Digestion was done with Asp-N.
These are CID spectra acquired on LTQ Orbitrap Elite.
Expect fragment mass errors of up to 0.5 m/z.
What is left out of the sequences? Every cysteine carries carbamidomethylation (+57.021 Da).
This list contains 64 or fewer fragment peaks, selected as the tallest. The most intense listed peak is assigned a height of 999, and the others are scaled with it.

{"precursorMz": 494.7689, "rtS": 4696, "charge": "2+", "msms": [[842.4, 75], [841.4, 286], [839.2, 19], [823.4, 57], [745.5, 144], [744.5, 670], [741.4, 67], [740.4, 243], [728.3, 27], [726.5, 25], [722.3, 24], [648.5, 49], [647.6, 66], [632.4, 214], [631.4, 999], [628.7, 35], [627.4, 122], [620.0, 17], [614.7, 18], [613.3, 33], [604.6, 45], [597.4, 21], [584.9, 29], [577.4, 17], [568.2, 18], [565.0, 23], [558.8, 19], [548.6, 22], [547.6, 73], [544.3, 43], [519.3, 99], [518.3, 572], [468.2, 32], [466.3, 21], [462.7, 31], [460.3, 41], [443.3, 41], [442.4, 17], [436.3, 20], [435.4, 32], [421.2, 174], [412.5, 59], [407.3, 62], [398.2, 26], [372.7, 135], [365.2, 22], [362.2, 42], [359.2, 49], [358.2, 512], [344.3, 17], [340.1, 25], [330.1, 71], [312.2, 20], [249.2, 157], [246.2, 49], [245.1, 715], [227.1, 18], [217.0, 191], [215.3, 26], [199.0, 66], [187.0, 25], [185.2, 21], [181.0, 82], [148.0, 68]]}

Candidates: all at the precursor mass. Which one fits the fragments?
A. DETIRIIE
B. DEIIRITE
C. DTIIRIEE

Which one? B, DEIIRITE.

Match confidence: almost certain, 99%
Annotation:
631.4: y5
245.1: b2
744.5: y6
518.3: y4
358.2: b3
841.4: b7
740.4: b6
632.4: y5+i
217.0: a2
421.2: b7^2
249.2: y2
745.5: y6+i
372.7: y6^2
627.4: b5
519.3: y4+i
842.4: b7+i
330.1: a3
148.0: y1
741.4: b6+i
823.4: b7-18
359.2: b3+i
362.2: y3
443.3: a4
613.3: y5-18
340.1: b3-18
726.5: y6-18
227.1: b2-18